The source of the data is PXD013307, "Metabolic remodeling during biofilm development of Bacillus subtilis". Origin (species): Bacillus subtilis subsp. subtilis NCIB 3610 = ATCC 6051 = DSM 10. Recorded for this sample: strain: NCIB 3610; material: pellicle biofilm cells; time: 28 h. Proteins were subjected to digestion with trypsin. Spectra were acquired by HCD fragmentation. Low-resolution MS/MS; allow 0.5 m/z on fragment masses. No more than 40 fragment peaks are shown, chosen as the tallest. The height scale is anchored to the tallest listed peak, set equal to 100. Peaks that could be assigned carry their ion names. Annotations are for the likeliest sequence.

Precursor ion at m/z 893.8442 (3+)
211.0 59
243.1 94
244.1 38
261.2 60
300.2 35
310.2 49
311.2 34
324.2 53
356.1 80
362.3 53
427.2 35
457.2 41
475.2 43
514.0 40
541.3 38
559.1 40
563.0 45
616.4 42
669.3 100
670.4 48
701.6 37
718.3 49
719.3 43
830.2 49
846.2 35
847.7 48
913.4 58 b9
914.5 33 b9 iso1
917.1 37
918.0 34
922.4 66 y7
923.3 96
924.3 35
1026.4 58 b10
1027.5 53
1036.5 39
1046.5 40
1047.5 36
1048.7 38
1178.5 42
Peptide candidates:
1) LVIGTSENVIPLIVPVLPEATYWR	60%
2) other	40%